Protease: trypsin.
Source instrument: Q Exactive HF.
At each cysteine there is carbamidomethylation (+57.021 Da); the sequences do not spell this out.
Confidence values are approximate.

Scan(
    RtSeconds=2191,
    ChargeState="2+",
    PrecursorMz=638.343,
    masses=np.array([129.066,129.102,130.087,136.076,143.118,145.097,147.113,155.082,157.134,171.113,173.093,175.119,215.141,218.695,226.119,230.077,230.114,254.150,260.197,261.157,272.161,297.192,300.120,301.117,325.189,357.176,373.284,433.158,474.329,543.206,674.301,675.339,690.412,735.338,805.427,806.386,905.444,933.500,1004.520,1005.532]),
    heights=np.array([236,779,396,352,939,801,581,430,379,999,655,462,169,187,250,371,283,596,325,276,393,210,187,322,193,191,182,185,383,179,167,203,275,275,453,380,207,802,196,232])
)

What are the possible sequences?
VATAGADSETLIK
Probability: 0.99

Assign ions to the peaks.
129.066: AG internal, 129.102: y(1)-H2O, 130.087: y(1)-NH3, 143.118: a(2), 145.097: AT-CO internal, 147.113: y(1), 155.082: AT-H2O internal, 171.113: b(2), 173.093: AT internal, 215.141: TL internal, 230.114: TAG internal, 254.150: b(3)-H2O, 260.197: y(2), 272.161: b(3), 325.189: b(4)-H2O, 373.284: y(3), 433.158: DSET internal, 474.329: y(4), 690.412: y(6), 805.427: y(7), 933.500: y(9), 1004.520: y(10), 1005.532: y(10) isotope

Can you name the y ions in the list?
y1, y2, y3, y4, y6, y7, y9 and y10.

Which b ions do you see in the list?
b2 and b3.